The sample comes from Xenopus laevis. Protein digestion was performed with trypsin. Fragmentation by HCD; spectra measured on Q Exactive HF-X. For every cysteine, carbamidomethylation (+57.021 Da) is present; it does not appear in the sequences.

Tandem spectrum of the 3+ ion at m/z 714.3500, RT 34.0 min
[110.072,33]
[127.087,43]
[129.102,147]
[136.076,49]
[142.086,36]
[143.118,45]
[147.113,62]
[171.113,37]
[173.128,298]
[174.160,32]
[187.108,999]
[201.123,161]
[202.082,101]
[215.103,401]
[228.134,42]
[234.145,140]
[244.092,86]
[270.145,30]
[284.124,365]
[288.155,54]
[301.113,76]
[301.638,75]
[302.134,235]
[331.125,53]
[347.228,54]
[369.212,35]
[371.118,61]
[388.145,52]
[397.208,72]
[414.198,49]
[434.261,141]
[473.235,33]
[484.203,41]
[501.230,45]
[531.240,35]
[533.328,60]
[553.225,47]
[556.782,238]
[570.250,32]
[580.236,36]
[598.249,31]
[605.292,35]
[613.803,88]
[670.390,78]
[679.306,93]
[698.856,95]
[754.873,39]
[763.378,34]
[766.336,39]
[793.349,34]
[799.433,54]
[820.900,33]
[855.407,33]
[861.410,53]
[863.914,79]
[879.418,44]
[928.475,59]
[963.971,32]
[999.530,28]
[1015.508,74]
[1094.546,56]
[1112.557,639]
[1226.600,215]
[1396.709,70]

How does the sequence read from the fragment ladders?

The 3+ precursor ion, m/z 714.3500, has neutral mass 2140.028 Da.

With water plus a proton (19.018) as the starting point, the y ladder from the C-terminus reads:
y1 147.113: +128.095 = K
y2 234.145: +87.032 = S
y3 347.228: +113.083 = L/I
y4 434.261: +87.033 = S
y5 533.328: +99.067 = V
y6 670.390: +137.062 = H
y7 799.433: +129.043 = E
y8 928.475: +129.042 = E
y9 1015.508: +87.033 = S
y10 1112.557: +97.049 = P
y11 1226.600: +114.043 = N
y13 1396.709: +170.109 = possibly A + V, or G + L/I
Remainder from the last y ion to MH+: 744.33 = a gap of unknown composition

For the b series, read from the N-terminus and start from a proton (1.007):
b2 215.103: +214.096 = possibly D + V
b3 302.134: +87.031 = S

Joining the ladders at b 302.134 and y 1396.709: 443.20 = a gap of unknown composition

Combined: [214.096]S[443.20][170.109]NPSEEHVSLSK. These steps give only the mass of each gap. L = Leu or Ile.

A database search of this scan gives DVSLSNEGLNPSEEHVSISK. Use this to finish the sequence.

Gap 214.096 -> DV (214.095)
Gap 443.20 -> LSNE (443.202)
Gap 170.109 -> GL (170.106)
Whole peptide: calculated 2140.028 Da, measured 2140.028.

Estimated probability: 99%
Labelled peaks:
- y1, 147.11
- y2, 234.15
- y3, 347.23
- y4, 434.26
- y5, 533.33
- y6, 670.39
- y7, 799.43
- y8, 928.48
- y9, 1015.51
- y10, 1112.56
- y10^2+, 556.78
- y11, 1226.60
- y11^2+, 613.80
- y13, 1396.71
- y13^2+, 698.86
- y14^2+, 763.38
- y16^2+, 863.91
- y18^2+, 963.97
- b2, 215.10
- b3, 302.13
- y1-H2O, 129.10
- y10-H2O, 1094.55
- y11-NH3^2+, 605.29
- y16-NH3^2+, 855.41
- b3-H2O, 284.12
- b4-H2O, 397.21
- a2, 187.11
- int. GL-CO, 143.12
- int. GL, 171.11
- int. SL-CO, 173.13
- int. SL, 201.12
- int. SN, 202.08
- int. LN, 228.13
- int. NE, 244.09
- int. SLS-H2O, 270.15
- int. SLS, 288.16
- int. NEG, 301.11
- int. SNE, 331.13
- int. SNEG, 388.15
- int. NEGL, 414.20
- int. PSEEH, 580.24
- int. PSEEHV, 679.31
- immonium H, 110.07